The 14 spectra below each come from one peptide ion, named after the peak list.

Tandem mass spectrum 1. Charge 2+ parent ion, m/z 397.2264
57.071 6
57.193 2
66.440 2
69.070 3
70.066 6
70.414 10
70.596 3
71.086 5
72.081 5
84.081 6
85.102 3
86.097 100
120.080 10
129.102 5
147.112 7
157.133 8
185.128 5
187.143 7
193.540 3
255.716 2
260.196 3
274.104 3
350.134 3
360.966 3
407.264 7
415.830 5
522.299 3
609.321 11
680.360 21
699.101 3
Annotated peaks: y1 +K 147.112 | y2 +L 260.196 | y3 +F 407.264 | y5 +SD 609.321 | y6 +A 680.360 | b2 +IA 185.128 | y1-H2O 129.102 | a2 157.133 | ASD internal 274.104 | SDF internal 350.134 | imm K-NH3 84.081 | imm L/I 86.097 | imm F 120.080
Top candidate: IASDFLK (99%)
Monoisotopic mass: 792.4382 Da
Measured neutral mass: 792.438 Da

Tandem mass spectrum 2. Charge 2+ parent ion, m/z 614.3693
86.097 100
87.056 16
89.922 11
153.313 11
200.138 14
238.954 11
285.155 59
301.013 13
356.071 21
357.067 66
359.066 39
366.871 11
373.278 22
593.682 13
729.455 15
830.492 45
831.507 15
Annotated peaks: y3 +ILK 373.278 | y6 +DQI 729.455 | y7 +T 830.492 | b3 +LGN 285.155 | imm L/I 86.097 | imm N 87.056
Top candidate: LGNITDQIILK (90%)
Monoisotopic mass: 1226.7234 Da
Measured neutral mass: 1226.724 Da

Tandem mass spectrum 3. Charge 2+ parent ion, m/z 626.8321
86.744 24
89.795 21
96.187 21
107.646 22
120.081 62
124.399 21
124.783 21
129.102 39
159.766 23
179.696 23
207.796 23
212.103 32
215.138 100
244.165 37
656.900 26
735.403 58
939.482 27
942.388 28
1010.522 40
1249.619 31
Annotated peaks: y2 +PK 244.165 | y6 735.403 | y8 +GF 939.482 | y9 +A 1010.522 | y1-H2O 129.102 | a2 215.138 | imm F 120.081
Top candidate: EIAGFLNTYPK (90%)
Monoisotopic mass: 1251.6499 Da
Measured neutral mass: 1251.650 Da

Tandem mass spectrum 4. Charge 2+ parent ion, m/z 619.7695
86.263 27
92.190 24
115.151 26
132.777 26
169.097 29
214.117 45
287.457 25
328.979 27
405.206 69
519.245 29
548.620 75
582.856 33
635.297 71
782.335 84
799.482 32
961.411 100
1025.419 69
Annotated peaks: y3 +TER 405.206 | y5 +TE 635.297 | y6 +M(ox) 782.335 | y8 +DQ 1025.419 | b2 +VN 214.117
Top candidate: VNDQM(ox)TETER (90%)
Monoisotopic mass: 1237.5245 Da
Measured neutral mass: 1237.524 Da

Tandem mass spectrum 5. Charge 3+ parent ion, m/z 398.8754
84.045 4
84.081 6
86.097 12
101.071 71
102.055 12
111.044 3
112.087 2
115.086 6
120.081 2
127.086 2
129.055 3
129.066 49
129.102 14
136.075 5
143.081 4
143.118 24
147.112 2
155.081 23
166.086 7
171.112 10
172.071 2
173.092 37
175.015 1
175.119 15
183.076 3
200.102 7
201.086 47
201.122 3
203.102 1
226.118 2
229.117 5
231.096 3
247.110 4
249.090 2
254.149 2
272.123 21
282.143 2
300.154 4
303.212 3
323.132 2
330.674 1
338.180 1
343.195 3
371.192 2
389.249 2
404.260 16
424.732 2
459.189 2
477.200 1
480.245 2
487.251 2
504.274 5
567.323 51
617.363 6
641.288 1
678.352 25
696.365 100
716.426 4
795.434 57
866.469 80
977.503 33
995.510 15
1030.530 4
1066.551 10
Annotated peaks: y1 +R 175.119 | y2 +K 303.212 | y3 +T 404.260 | y4 +Y 567.323 | y5 +E 696.365 | y6 +V 795.434 | y7 +A 866.469 | y8 +E 995.510 | y9 +A 1066.551 | b2 +GA 129.066 | b3 +A 200.102 | y5-H2O 678.352 | y7-H2O^2 424.732 | y8-H2O 977.503 | a2 101.071 | AA-CO internal 115.086 | AA internal 143.081 | AV-CO internal 143.118 | AV internal 171.112 | AE-CO internal 173.092 | AE-H2O internal 183.076 | AE internal 201.086 | VE-CO internal 201.122 | VE internal 229.117 | AAE internal 272.123 | EAV-H2O internal 282.143 | EAV internal 300.154 | AEAV internal 371.192 | imm E-H2O 84.045 | imm K-NH3 84.081 | imm E 102.055 | imm R-NH3 112.087 | imm Y 136.075
Top candidate: GAAEAVEYTKR (99%)
Monoisotopic mass: 1193.6041 Da
Measured neutral mass: 1193.604 Da

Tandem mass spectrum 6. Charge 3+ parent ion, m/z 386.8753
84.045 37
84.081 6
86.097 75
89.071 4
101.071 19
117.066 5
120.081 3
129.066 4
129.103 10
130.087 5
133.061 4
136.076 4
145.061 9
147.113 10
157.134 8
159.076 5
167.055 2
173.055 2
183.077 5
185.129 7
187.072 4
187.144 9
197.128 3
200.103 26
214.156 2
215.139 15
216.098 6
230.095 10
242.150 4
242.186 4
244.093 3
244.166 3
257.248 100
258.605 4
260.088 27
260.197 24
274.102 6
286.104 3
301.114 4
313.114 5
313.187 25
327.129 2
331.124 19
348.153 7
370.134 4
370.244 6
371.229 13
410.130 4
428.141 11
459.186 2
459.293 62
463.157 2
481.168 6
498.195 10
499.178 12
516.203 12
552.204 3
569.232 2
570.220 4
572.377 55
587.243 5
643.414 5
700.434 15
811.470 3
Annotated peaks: y1 +K 147.113 | y2 +L 260.197 | y4 +AQ 459.293 | y5 +L 572.377 | y6 +A 643.414 | y7 +G 700.434 | b2 +SG 145.061 | b3 +D 260.088 | b4 +A 331.124 | b5 +Q 459.186 | b6 +G 516.203 | b7 +A 587.243 | y1-H2O 129.103 | y1-NH3 130.087 | y2-H2O 242.186 | y3-H2O 370.244 | y3-NH3 371.229 | y8-NH3 811.470 | b4-H2O 313.114 | b6-H2O 498.195 | b6-NH3 499.178 | b7-H2O 569.232 | b7-NH3 570.220 | a2 117.066 | GA internal 129.066 | AL-CO internal 157.134 | DA-CO internal 159.076 | GD internal 173.055 | AL internal 185.129 | DA internal 187.072 | AQ internal 200.103 | QL-CO internal 214.156 | QL internal 242.150 | GDA internal 244.093 | LAQ internal 313.187 | imm Q-NH3 84.045 | imm K-NH3 84.081 | imm L/I 86.097 | imm Q 101.071
Top candidate: SGDAQGALAQLK (99%)
Monoisotopic mass: 1157.6041 Da
Measured neutral mass: 1157.604 Da

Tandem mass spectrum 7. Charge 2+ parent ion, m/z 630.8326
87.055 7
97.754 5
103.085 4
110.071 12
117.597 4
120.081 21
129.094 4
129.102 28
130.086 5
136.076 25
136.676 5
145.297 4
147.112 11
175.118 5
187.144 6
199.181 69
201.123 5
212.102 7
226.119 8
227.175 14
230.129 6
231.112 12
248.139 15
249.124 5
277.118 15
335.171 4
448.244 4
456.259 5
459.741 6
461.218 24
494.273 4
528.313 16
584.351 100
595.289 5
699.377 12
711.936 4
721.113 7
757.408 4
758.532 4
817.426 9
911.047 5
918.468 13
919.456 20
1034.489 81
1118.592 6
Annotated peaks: y1 +R 175.118 | y6 584.351 | y7 +D 699.377 | y9 +GY 919.456 | y10 +D 1034.489 | b2 +LI 227.175 | a2 199.181 | imm Y 136.076
Top candidate: LIDGYDPAAAVR (90%)
Monoisotopic mass: 1259.6510 Da
Measured neutral mass: 1259.651 Da

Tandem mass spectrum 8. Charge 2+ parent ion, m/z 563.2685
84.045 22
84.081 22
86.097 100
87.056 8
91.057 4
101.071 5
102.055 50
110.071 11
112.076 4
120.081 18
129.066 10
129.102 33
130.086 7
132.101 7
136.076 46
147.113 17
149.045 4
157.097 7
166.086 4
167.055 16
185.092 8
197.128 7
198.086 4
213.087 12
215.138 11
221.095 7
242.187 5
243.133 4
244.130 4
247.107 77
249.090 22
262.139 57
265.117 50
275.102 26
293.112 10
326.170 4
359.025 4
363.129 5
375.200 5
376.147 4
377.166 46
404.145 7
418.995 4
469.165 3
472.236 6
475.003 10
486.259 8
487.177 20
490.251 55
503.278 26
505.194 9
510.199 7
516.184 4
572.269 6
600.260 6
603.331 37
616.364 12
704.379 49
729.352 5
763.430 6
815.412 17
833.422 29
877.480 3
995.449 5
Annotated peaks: y1 +K 147.113 | y2 +D 262.139 | y3 +D 377.166 | y4 +L 490.251 | y5 +L 603.331 | y6 +T 704.379 | y7 +E 833.422 | b2 +EY 293.112 | y1-H2O 129.102 | y1-NH3 130.086 | y2-H2O 244.130 | y4-H2O 472.236 | y7-H2O 815.412 | b2-H2O 275.102 | b3-H2O 404.145 | b4-H2O 505.194 | a1 102.055 | a2 265.117 | TL-H2O internal 197.128 | TL internal 215.138 | imm E-H2O 84.045 | imm K-NH3 84.081 | imm L/I 86.097 | imm Y 136.076
Top candidate: EYETLLDDK (99%)
Monoisotopic mass: 1124.5237 Da
Measured neutral mass: 1124.522 Da

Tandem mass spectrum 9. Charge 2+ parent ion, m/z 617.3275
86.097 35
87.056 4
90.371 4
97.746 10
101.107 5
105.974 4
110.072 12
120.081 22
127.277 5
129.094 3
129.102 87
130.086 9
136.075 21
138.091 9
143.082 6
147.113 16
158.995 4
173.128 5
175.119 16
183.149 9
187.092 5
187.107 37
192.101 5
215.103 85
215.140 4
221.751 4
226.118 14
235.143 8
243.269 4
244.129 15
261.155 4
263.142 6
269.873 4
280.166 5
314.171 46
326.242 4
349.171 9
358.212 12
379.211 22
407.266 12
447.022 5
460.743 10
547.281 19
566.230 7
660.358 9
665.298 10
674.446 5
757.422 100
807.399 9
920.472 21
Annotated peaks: y1 +K 147.113 | y2 +N 261.155 | y5 +SAQ 547.281 | y6 +I 660.358 | y7 +P 757.422 | y7^2 379.211 | y8 +Y 920.472 | y8^2 460.743 | b2 +DV 215.103 | b3 +V 314.171 | y1-H2O 129.102 | y1-NH3 130.086 | y2-NH3 244.129 | a2 187.107 | imm L/I 86.097 | imm N 87.056 | imm K 101.107 | imm Y 136.075
Top candidate: DVVYPISAQNK (99%)
Monoisotopic mass: 1232.6401 Da
Measured neutral mass: 1232.640 Da

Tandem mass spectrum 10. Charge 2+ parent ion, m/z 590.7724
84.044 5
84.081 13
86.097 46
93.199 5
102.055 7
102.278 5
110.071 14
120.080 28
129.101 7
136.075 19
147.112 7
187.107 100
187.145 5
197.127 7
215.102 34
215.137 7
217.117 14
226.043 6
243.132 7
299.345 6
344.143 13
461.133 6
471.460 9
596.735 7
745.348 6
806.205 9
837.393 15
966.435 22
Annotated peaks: y1 +K 147.112 | y7 837.393 | y8 +E 966.435 | b2 +DV 215.102 | b3 +E 344.143 | y1-H2O 129.101 | a2 187.107 | EI-CO internal 215.137 | EI internal 243.132 | imm E-H2O 84.044 | imm K-NH3 84.081 | imm L/I 86.097 | imm E 102.055 | imm F 120.080
Top candidate: DVEIEDDAFK (90%)
Monoisotopic mass: 1179.5295 Da
Measured neutral mass: 1179.530 Da

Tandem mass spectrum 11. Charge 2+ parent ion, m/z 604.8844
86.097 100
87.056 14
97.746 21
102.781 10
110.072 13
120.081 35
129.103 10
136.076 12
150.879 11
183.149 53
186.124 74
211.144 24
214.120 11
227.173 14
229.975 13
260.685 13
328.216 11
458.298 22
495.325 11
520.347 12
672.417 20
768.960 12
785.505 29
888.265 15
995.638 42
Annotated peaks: y4 458.298 | y6 +LT 672.417 | y7 +I 785.505 | y9 +PL 995.638 | b2 +NV 214.120 | a1 87.056 | a2 186.124 | PL internal 211.144 | LI internal 227.173 | imm L/I 86.097
Top candidate: NVPLILTPLTK (90%)
Monoisotopic mass: 1207.7540 Da
Measured neutral mass: 1207.754 Da

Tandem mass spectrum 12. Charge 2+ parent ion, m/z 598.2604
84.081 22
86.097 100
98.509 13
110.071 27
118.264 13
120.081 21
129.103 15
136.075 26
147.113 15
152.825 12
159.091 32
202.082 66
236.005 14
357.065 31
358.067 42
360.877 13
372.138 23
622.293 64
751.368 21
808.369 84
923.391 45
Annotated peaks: y5 622.293 | y6 +W 808.369 | y7 +D 923.391 | b2 +SN 202.082 | imm F 120.081 | imm W 159.091
Top candidate: SNADWGNFER (90%)
Monoisotopic mass: 1194.5054 Da
Measured neutral mass: 1194.506 Da

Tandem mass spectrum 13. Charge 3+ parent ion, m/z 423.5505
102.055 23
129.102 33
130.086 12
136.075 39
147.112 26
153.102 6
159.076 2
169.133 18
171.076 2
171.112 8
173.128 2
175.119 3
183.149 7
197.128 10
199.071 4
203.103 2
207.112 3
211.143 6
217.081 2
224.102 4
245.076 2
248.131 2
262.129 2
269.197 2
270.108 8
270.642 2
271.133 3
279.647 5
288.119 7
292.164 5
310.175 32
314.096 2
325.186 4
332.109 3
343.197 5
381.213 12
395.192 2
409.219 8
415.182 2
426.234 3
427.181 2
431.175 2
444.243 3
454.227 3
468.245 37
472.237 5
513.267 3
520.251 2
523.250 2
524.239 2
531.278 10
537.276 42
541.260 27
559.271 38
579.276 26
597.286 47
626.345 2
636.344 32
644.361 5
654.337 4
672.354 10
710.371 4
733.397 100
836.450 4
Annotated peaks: y1 +K 147.112 | y2 +Y 310.175 | y3 +A 381.213 | y4 +S 468.245 | y5 +E 597.286 | y6 +I 710.371 | b3 +KVD 343.197 | b4 +E 472.237 | b5 +S 559.271 | b6 +I 672.354 | y1-H2O 129.102 | y1-NH3 130.086 | y2-H2O 292.164 | y5-H2O 579.276 | b2-NH3 211.143 | b3-H2O 325.186 | b4-H2O 454.227 | b5-H2O 541.260 | b5-H2O^2 271.133 | a4 444.243 | a5 531.278 | a6 644.361 | SA internal 159.076 | ES-H2O internal 199.071 | ES internal 217.081 | DE internal 245.076 | ESA-H2O internal 270.108 | ESA internal 288.119 | DES-H2O internal 314.096 | DES internal 332.109 | VDES internal 431.175 | imm E 102.055 | imm Y 136.075
Top candidate: KVDESIESAYK (99%)
Monoisotopic mass: 1267.6296 Da
Measured neutral mass: 1267.630 Da

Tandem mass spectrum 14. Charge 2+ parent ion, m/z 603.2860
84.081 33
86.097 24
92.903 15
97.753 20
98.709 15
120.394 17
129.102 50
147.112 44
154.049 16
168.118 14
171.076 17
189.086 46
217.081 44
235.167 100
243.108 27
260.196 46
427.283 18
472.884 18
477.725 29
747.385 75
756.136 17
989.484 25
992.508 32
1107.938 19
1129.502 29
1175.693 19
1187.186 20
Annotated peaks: y1 +K 147.112 | y2 +L 260.196 | y7 747.385 | y9 +NQ 989.484 | b2 +SE 217.081 | y1-H2O 129.102 | a2 189.086 | imm K-NH3 84.081 | imm L/I 86.097
Top candidate: SENQDTAAELK (90%)
Monoisotopic mass: 1204.5572 Da
Measured neutral mass: 1204.557 Da

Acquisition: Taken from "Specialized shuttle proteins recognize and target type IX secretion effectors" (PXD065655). Sample from Flavobacterium johnsoniae. Cleavage enzyme: trypsin. Spectra were acquired on Q Exactive Plus. Fragment peaks have been charge-reduced to 1+ wherever their charge could be determined.